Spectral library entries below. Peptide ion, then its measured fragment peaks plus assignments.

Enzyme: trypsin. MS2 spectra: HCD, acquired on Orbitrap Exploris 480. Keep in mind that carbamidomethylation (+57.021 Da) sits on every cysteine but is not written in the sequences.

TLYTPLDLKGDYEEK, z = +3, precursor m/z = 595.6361
120.081/107
129.102/247 "y1-H2O"
130.086/70 "y1-NH3"
136.076/282 "Imm-Y"
143.118/74
147.113/124 "y1"
173.128/89
175.120/39
183.149/100 "internal-PL-CO"
185.165/113
187.144/999 "a2"
192.102/97
201.123/79
211.144/40 "internal-PL"
213.159/37
215.139/201 "b2"
237.123/124 "internal-YT-CO"
244.165/74
258.144/62 "y2-H2O"
265.118/61 "internal-YT"
276.155/72 "y2"
326.171/136 "internal-PLD"
439.257/33 "internal-PLDL"
548.762/34 "y9++"
568.259/56 "y4"
605.303/38 "y10++"
653.830/349 "y11++"
665.336/58
704.354/89 "y12++"
721.873/45
740.307/137 "y6"
868.404/96 "y7"
977.429/80
979.476/34
981.487/84 "y8"
989.546/46
1031.508/35
1096.515/135 "y9"
1209.604/51 "y10"
1306.652/132 "y11"
Probability correct: 0.99

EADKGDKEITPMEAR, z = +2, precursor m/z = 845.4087
129.102/390
147.113/54
175.120/64 "y1"
200.140/133
226.119/64
228.987/79
240.098/164
244.129/73
246.156/107 "y2"
257.197/60
258.108/132
275.208/297
346.245/299
369.140/341
387.151/310
425.200/49
454.228/63
458.185/71
459.328/226
482.223/259
500.234/220
543.275/86
553.260/126
571.271/341
588.371/126
603.288/131 "y5"
687.853/139 "y12++"
699.365/165
704.336/118 "y6"
716.429/94
717.374/165
745.367/68 "y13++"
809.449/50
817.422/97 "y7"
827.462/999
828.454/105
836.405/304 "p-H2O++"
946.466/150 "y8"
1074.567/93 "y9"
1246.608/202 "y11"
Probability correct: 0.99